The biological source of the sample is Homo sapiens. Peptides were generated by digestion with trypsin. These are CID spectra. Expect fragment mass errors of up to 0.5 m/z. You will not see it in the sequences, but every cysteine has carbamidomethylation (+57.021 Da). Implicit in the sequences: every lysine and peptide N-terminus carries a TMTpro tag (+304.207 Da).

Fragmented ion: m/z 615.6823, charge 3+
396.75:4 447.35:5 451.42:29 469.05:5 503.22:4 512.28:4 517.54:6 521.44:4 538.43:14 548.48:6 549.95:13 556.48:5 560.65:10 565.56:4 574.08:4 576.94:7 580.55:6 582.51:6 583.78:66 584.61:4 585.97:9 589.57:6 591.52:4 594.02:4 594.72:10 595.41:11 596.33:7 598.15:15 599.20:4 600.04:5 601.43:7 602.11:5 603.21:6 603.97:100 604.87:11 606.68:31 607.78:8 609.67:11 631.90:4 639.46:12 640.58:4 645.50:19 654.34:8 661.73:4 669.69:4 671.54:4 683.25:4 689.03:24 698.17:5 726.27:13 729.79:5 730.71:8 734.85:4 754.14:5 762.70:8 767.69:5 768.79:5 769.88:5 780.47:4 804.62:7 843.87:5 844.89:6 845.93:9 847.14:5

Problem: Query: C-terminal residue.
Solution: Lysine, symbol K.

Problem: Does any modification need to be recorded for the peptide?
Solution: Modifications to report: none.

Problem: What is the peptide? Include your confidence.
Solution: LDASISNNSTSK
Certainty: 98%

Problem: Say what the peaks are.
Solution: 451.42: y1 | 538.43: y2 | 560.65: b8²⁺ | 603.97: b9²⁺ | 639.46: y3 | 640.58: y3 M+1 | 645.50: b10-H2O²⁺ | 654.34: b10²⁺ | 689.03: b11-H2O²⁺ | 726.27: y4 | 804.62: b5

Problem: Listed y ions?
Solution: y1, y2, y3 and y4.

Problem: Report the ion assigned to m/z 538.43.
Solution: Ion y2 is the peak at m/z 538.43: the last 2 residues (SK), charge 1+.

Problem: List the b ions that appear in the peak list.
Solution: b5, b8, b9 and b10.

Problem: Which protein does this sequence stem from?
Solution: Ski-like protein (SKIL, P12757), residues 476 to 487.